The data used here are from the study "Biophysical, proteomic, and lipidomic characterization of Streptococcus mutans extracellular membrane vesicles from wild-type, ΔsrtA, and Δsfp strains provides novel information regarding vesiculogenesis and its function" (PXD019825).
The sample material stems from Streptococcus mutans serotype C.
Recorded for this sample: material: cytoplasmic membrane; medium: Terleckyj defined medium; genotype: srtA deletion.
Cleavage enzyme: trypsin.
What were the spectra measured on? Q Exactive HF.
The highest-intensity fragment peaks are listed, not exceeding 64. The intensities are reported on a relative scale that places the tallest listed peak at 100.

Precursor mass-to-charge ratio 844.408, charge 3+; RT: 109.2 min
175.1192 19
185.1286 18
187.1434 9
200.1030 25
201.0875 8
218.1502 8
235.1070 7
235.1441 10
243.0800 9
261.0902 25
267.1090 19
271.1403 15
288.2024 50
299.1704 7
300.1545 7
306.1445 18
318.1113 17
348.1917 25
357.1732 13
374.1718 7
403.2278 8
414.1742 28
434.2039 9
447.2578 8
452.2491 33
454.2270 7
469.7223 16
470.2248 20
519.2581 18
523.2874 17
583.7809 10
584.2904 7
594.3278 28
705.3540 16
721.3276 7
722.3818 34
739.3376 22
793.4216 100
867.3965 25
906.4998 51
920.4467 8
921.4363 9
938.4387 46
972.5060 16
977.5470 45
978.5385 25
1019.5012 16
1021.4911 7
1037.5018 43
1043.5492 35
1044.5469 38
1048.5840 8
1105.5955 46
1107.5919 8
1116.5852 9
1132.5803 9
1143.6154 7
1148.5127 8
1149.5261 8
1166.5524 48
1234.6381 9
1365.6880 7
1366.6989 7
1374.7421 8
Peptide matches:
* EHFPEVQAVEMEGAAIAQAAYAAK (high)
Modified residues: none
Cleavages seen: 18 of 23
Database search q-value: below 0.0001
Organism: Streptococcus mutans
Neutral mass: 2530.202 Da
Residues the ladder does not order: E1-H2, P4-V6, Y21-A22, A23-K24
Peaks accounted for: 218.1502 is y2 | 452.2491 is y4 | 523.2874 is y5 | 594.3278 is y6 | 722.3818 is y7 | 793.4216 is y8 | 906.4998 is y9 | 977.5470 is y10 | 1048.5840 is y11 | 1105.5955 is y12 | 1234.6381 is y13 | 1365.6880 is y14 | 267.1090 is b2 | 414.1742 is b3 | 739.3376 is b6 | 867.3965 is b7 | 434.2039 is b7^2 | 938.4387 is b8 | 469.7223 is b8^2 | 1037.5018 is b9 | 519.2581 is b9^2 | 1166.5524 is b10 | 583.7809 is b10^2 | 705.3540 is y7-17 | 721.3276 is b6-18 | 1019.5012 is b9-18 | 1149.5261 is b10-17 | 185.1286 is internal AI | 200.1030 is internal QA | 235.1070 is internal AY | 243.0800 is internal EM-18 | 261.0902 is internal EM | 271.1403 is internal AQA | 299.1704 is internal VQA | 300.1545 is internal AVE | 306.1445 is internal AAY | 318.1113 is internal MEG | 374.1718 is internal FPE | 454.2270 is internal PEVQ | 1366.6989 is y14 iso1